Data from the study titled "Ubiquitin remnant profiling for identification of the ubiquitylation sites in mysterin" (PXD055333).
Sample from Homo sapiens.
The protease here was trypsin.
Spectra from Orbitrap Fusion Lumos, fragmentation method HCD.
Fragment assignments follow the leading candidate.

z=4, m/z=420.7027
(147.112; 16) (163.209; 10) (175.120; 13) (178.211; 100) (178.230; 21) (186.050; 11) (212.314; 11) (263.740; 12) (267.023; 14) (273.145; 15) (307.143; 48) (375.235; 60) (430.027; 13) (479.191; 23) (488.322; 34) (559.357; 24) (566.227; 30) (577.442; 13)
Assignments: y_1 at 147.11, y_2 at 307.14, y_4 at 479.19, y_5 at 566.23
Plausible peptides:
1) EK[+114.0429]LMHLFTSGDC[+57.0215]K 90%
Chemical formula: C71H114N20O23S2
Theoretical neutral mass: 1678.7807 Da
Explained intensity: 25%
Backbone bonds with an ion: 4 of 12
Order not fixed by the main ion series: E1-T8, G10-D11